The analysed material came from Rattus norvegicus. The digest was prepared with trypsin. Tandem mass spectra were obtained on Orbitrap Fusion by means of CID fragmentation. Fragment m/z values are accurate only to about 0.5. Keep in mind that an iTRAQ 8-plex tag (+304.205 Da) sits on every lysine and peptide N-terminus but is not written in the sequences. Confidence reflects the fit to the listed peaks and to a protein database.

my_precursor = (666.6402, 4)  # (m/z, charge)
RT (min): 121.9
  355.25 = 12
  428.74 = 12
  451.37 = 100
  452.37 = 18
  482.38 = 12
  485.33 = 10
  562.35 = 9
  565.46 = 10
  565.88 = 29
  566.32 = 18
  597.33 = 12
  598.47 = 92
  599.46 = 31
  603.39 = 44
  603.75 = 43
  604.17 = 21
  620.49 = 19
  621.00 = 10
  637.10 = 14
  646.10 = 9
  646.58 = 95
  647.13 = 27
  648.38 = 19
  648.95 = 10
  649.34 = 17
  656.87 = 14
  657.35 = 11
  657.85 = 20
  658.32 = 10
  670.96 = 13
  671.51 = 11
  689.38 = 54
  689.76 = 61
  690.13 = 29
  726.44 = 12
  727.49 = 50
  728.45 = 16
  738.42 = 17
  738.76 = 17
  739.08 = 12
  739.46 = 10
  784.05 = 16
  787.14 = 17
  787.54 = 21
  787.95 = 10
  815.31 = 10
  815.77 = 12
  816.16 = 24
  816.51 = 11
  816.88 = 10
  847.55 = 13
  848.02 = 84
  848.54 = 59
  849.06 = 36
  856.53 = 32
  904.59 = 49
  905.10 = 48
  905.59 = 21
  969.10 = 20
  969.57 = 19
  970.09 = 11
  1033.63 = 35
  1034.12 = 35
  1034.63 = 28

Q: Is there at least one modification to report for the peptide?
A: Modifications to report: none.

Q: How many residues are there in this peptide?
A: Residues: 14.

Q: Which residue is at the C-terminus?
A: K (lysine).

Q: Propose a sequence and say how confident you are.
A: IKIEFTPEQIEEFK, probability 99%

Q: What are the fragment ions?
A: {"y1": 451.37, "y2": 598.47, "b9^2+": 848.02, "y3": 727.49, "b10^2+": 904.59, "b12^2+": 1033.63, "y4": 856.53, "y2 13C": 599.46, "b11^2+": 969.10, "y5": 969.57, "b5^2+": 620.49, "y1 13C": 452.37, "y3 13C": 728.45, "b8^2+": 784.05, "b6^2+": 670.96, "b3^2+": 482.38}

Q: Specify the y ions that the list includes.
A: y1, y2, y3, y4 and y5.

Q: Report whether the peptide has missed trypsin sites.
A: The enzyme failed to cut after K2, giving a count of 1.

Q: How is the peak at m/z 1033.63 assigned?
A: The m/z 1033.63 peak is b12^2+, meaning the first 12 residues (IKIEFTPEQIEE), charge 2+.